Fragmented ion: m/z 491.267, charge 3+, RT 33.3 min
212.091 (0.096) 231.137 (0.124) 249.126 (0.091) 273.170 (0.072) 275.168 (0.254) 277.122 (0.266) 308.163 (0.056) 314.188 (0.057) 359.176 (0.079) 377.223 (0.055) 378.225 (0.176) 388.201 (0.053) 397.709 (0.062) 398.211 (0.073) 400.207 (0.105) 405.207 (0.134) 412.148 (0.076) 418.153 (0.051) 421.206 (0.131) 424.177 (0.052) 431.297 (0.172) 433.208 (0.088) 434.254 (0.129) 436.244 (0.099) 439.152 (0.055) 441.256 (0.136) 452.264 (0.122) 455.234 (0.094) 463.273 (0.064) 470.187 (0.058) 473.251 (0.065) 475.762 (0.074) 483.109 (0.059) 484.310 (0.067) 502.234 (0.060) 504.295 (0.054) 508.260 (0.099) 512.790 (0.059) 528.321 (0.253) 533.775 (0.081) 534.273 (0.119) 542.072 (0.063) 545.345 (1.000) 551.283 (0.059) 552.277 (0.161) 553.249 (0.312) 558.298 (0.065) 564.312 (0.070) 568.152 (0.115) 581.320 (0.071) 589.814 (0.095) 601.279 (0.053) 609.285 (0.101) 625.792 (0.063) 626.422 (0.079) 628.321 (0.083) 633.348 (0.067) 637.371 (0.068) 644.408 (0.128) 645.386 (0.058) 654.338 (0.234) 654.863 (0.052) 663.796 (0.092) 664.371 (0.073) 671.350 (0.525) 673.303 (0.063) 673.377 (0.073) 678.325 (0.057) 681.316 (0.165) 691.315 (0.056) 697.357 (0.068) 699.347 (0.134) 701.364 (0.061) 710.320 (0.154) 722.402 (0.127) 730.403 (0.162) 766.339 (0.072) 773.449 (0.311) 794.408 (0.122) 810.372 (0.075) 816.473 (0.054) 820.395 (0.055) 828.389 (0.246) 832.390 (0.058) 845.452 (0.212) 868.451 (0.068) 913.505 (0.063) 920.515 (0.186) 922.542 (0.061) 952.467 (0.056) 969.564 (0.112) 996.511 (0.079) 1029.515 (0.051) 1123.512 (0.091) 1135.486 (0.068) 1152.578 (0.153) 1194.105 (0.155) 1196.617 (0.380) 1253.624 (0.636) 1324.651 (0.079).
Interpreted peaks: y4 (431.297) | y5 +N (545.345) | y5++ (273.170) | y6 +V (644.408) | y7 +E (773.449) | y8 +F (920.515) | y10 +FE (1196.617) | b4 (552.277) | b5 +F (699.347) | b6 +E (828.389) | y5-NH3 (528.321) | y7-H2O++ (378.225) | y10-H2O++ (589.814) | b4-H2O (534.273) | b6-H2O (810.372) | b7-H2O++ (455.234) | b11-H2O++ (654.338) | a5 (671.350)
Proposed peptides: {"FKFEFEVNGVKK": "99%"}
PTMs: none
Theoretical neutral mass: 1470.7871 Da
Explained intensity: 35%
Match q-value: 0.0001

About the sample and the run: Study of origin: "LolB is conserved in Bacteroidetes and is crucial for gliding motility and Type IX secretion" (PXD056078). Organism of origin: Flavobacterium johnsoniae. The proteins were cleaved with trypsin. Acquired on timsTOF Pro.